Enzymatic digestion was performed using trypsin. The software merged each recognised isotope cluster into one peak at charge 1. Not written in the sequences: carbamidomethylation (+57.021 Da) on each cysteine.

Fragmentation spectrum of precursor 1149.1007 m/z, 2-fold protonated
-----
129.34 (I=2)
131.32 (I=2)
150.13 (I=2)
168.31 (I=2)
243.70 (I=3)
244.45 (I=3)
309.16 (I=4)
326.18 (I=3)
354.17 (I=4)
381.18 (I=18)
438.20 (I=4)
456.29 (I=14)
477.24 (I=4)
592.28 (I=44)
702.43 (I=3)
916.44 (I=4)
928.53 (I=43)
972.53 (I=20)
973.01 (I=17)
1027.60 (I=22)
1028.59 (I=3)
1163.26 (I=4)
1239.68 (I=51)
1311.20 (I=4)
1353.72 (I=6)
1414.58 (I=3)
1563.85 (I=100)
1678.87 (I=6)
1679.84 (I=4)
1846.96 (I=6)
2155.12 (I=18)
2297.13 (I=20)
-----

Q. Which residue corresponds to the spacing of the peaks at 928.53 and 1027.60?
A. Measured gap 99.07 versus residue mass 99.07: a match to valine (V).

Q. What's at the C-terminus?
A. Residue: arginine (R).

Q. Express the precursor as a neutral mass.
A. 2296.187 Da, obtained as 2 × (m/z − 1.00728).

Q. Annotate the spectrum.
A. y4 456.29 | y6 +FV 702.43 | y8 +PE 928.53 | y9 +V 1027.60 | y11 +PD 1239.68 | y12 +N 1353.72 | y14 +PL 1563.85 | y15 +D 1678.87 | y17 +PA 1846.96 | y18 2+ +P 972.53 | y21 +PGG 2155.12 | b5 354.17 | a5 326.18 | internal-PPAD 381.18 | internal-PGGPPA 477.24

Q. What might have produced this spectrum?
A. AAPGGPPADPLNPDVPEFVPLAR
How sure: firm, 99%
Alternative assignments: none

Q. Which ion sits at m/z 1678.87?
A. mz=1678.87; ion=y15; description=the last 15 residues (DPLNPDVPEFVPLAR), charge 1+